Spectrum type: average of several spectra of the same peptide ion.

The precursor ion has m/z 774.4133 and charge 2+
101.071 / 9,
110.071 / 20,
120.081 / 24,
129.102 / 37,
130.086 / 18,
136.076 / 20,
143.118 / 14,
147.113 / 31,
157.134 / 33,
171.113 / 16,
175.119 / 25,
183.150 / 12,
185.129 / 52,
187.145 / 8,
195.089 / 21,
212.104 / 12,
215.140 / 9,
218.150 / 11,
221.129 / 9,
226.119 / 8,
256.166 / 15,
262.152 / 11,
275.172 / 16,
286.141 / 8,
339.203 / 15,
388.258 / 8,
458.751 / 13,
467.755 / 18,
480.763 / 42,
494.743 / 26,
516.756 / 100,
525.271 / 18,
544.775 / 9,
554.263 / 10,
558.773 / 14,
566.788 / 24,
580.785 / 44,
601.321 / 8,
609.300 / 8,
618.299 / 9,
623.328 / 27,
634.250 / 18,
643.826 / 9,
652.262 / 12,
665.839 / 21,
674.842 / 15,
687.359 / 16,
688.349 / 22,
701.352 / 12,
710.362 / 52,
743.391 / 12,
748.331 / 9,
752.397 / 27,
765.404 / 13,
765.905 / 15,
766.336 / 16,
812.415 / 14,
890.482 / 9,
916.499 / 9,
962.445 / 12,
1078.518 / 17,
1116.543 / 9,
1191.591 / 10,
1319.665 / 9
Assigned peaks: y1 +K at 147.113 | y2 +A at 218.150 | y3 +G at 275.172 | y4 +I at 388.258 | y10 at 1078.518 | b2 +LA at 185.129 | b3 +A at 256.166 | y1-18 at 129.102 | y1-17 at 130.086 | y7-18 at 748.331 | b4-18 at 339.203 | a2 at 157.134 | parent-18(2+) at 765.404 | parent-17(2+) at 765.905 | Q immonium at 101.071
Candidate sequences:
1. LAATIAQLPDQIGAK + a potassium ion in place of a proton (+37.956 Da) (site open), 99%
From protein: Ribose import binding protein RbsB (rbsB, P02925)
Location: 254-268

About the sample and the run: Source species: Escherichia coli. Fragmentation | HCD.